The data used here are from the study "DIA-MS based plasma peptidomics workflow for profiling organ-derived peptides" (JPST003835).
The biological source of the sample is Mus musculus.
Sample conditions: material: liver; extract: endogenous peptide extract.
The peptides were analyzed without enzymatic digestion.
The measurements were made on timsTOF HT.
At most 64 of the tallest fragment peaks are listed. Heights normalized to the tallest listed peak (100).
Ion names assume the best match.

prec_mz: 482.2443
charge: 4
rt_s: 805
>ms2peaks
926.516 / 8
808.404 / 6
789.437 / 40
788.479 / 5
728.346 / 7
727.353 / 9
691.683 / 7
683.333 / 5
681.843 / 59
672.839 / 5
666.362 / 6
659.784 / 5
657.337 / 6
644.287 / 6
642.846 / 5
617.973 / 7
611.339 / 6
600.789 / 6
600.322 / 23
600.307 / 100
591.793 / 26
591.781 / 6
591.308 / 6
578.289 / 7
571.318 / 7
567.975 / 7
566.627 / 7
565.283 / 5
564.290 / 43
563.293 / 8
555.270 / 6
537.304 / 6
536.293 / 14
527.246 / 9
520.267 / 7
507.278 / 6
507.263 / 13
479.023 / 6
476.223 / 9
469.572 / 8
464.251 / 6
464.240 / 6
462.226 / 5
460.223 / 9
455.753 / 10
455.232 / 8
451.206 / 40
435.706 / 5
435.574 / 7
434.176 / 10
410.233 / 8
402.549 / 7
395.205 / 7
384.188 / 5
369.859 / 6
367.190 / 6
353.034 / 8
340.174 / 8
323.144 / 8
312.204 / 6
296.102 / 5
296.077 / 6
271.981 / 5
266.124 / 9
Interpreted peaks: 789.437 is y(7), 507.263 is y(9) 2+, 600.307 is y(10) 2+, 681.843 is y(11) 2+, 323.144 is b(3), 451.206 is b(4), 564.290 is b(5), 727.353 is b(6), 591.308 is y(10)-H2O 2+, 591.793 is y(10)-NH3 2+, 672.839 is y(11)-H2O 2+, 434.176 is b(4)-NH3, 536.293 is a(5), 266.124 is int(HQ)
Candidate sequences:
- GHQQLYWSHPRKFGQG | 0.90
Source protein: Small ribosomal subunit protein uS14 (Rps29, P62274) | Protein positions: 2-17 | Residues the ladder does not order: G1-Q3, S8-H9, P10-G16